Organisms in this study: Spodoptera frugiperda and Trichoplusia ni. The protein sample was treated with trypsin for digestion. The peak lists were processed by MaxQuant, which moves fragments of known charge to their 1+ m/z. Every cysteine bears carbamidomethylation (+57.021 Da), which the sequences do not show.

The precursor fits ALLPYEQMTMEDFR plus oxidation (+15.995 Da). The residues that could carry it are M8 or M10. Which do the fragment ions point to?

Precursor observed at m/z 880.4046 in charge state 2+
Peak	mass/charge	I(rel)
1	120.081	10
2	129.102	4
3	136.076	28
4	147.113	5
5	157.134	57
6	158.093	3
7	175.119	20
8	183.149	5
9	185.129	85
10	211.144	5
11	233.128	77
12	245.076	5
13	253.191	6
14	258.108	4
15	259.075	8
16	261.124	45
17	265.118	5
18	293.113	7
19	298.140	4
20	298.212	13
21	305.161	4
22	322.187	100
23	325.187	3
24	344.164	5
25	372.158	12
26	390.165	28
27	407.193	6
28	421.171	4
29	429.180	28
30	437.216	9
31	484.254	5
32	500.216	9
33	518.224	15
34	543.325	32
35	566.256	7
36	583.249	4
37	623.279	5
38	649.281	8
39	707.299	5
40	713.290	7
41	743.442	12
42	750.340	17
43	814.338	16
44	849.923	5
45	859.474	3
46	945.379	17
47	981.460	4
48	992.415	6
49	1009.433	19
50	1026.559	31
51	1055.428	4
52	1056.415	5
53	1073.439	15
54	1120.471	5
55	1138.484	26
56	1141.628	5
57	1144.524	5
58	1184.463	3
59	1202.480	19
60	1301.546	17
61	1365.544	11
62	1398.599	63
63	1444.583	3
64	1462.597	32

The location is M10: ALLPYEQMTM(+15.99)EDFR. Localization to M10 is in line with y5 at 713.290 and y6 at 814.338; localization to M8 is not.

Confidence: 99%
Identified fragments: 120.081 -> imm. F, 136.076 -> imm. Y, 157.134 -> a2, 158.093 -> y1-17, 175.119 -> y1, 183.149 -> LP-28 internal, 185.129 -> b2, 211.144 -> LP internal, 233.128 -> PY-28 internal, 245.076 -> ED internal, 258.108 -> EQ internal, 261.124 -> PY internal, 265.118 -> YE-28 internal, 293.113 -> YE internal, 298.212 -> b3, 305.161 -> y2-17, 322.187 -> y2, 372.158 -> PYE-18 internal, 390.165 -> PYE internal, 421.171 -> YEQ internal, 437.216 -> y3, 518.224 -> PYEQ internal, 566.256 -> y4, 713.290 -> y5, 750.340 -> y6-64, 814.338 -> y6, 945.379 -> y7, 1055.428 -> y8-18, 1056.415 -> y8-17, 1073.439 -> y8, 1138.484 -> y9-64, 1184.463 -> y9-18, 1202.480 -> y9, 1301.546 -> y10-64, 1365.544 -> y10, 1398.599 -> y11-64, 1444.583 -> y11-18, 1462.597 -> y11